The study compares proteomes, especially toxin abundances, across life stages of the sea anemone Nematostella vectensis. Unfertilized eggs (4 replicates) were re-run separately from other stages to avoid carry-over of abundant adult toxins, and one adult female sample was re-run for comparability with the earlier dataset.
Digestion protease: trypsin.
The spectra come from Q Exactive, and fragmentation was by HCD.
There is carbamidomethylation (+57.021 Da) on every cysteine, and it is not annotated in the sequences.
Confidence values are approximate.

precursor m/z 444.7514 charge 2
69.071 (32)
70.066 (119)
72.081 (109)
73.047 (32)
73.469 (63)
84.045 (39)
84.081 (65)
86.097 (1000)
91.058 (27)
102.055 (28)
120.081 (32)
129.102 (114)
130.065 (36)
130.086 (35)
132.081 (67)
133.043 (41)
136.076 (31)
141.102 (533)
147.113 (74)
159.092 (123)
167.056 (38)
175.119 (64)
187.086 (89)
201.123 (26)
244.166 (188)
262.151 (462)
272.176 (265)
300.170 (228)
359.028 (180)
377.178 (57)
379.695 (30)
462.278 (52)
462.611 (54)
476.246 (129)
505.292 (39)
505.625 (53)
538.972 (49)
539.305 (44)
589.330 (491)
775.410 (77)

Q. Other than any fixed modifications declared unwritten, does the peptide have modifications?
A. No.

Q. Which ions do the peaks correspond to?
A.
- 86.10: immonium L/I
- 589.33: y5
- 262.15: y2
- 272.18: a2
- 300.17: b2
- 476.25: y4
- 159.09: immonium W
- 72.08: immonium V
- 775.41: y6
- 175.12: y1
- 377.18: y3
- 379.70: y6-NH3++

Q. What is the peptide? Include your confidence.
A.
1. IWLVDSR (0.99)

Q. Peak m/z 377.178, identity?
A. m/z 377.178 represents y3, namely the last 3 residues (DSR), charge 1+.

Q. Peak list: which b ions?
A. b2.